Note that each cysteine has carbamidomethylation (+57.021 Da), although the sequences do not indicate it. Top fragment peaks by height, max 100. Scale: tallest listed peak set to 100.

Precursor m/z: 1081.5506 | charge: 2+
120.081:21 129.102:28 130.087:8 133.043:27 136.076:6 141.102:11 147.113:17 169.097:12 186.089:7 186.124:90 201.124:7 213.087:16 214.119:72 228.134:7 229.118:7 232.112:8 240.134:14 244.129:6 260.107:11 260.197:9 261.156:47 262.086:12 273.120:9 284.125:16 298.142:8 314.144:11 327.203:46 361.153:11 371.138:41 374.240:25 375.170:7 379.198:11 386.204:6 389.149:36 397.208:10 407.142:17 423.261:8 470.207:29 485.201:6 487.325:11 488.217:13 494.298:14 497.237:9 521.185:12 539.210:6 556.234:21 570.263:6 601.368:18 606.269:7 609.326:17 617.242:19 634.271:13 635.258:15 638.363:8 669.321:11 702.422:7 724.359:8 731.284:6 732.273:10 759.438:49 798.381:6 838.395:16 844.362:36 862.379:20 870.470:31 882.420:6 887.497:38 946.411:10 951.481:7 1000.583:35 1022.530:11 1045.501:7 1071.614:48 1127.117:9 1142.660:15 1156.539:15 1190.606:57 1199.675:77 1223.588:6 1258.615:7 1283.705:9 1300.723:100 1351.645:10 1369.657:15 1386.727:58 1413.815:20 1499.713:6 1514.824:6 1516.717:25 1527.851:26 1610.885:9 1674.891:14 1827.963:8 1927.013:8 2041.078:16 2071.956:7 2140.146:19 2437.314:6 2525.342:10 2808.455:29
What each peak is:
147.113: y1
261.156: y2
374.240: y3
487.325: y4
601.368: y5
702.422: y6
759.438: y7
887.497: y8
1000.583: y9
1071.614: y10
1142.660: y11
1199.675: y12
1300.723: y13
1413.815: y14
1527.851: y15
1674.891: y16
229.118: b2
389.149: b3
488.217: b4
635.258: b5
862.379: b7
129.102: y1-H2O
130.087: y1-NH3
244.129: y2-NH3
870.470: y8-NH3
1283.705: y13-NH3
1610.885: y16-CH4SO
371.138: b3-H2O
470.207: b4-H2O
617.242: b5-H2O
731.284: b6-H2O
732.273: b6-NH3
798.381: b7-CH4SO
946.411: b8-NH3
201.124: a2
361.153: a3
186.089: int(QG)
228.134: int(NL)
232.112: int(VC-CO)
260.107: int(VC)
262.086: int(M[Oxidation]N)
273.120: int(GTN)
375.170: int(M[Oxidation]NL)
386.204: int(NLTG)
407.142: int(CVM[Oxidation])
521.185: int(CVM[Oxidation]N)
133.043: immonium C(cam)
Assignment: EVCVM[Oxidation]NLTGAAIQGTNLLNK
Probability: 99%
Formula: C90H156N26O31S2
Monoisotopic mass: 2161.0871 Da
Matched intensity: 53%
Bonds covered: 18 of 19
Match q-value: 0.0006
Species: Spodoptera frugiperda
Measured neutral mass: 2161.087 Da
Order taken from the database: E1-V2

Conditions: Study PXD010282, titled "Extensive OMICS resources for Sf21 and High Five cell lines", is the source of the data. Species listed for the study: Spodoptera frugiperda and Trichoplusia ni. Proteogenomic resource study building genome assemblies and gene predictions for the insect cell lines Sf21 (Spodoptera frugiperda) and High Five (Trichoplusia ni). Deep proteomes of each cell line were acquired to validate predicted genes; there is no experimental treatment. Sample conditions: strain: Sf21; material: cells; extract: tryptic peptides, high pH reversed-phase prefractionated; method: MaxQuant Andromeda peak list, HCD FTMS. The enzyme used for digestion was trypsin. Multiply charged fragments may be listed at their singly charged m/z, since the data were charge-deconvoluted.